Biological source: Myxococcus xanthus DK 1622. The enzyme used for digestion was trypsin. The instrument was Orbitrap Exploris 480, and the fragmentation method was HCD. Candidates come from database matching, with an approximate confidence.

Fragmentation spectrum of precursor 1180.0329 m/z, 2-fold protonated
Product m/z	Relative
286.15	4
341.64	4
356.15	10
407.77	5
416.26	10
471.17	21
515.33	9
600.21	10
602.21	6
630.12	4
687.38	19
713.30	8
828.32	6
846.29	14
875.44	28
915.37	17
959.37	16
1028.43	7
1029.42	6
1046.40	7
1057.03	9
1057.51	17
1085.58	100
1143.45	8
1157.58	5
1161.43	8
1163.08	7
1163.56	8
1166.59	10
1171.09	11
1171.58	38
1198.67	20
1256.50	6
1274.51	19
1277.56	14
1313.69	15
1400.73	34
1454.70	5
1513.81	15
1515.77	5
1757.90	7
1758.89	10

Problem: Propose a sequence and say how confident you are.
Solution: MDPEEDELSDLPIGMGDVQLR
Estimated probability: 90%

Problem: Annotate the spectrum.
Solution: 356.15 = int PEE, 416.26 = y3, 471.17 = int DPEE, 515.33 = y4, 600.21 = int PEEDE, 602.21 = b5, 687.38 = y6, 713.30 = int PEEDEL, 846.29 = b7, 875.44 = y8, 959.37 = b8, 1046.40 = b9, 1085.58 = y10, 1161.43 = b10, 1198.67 = y11, 1256.50 = b11-H2O, 1274.51 = b11, 1313.69 = y12, 1400.73 = y13, 1513.81 = y14, 1757.90 = y16, 1758.89 = y16 iso1

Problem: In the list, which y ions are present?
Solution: y3, y4, y6, y8, y10, y11, y12, y13, y14 and y16.

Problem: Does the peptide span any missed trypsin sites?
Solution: Count: 0.

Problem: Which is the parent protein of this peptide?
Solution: Potassium efflux system family protein (MXAN_2260, Q1DA42), residues 411 to 431.

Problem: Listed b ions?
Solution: b5, b7, b8, b9, b10 and b11.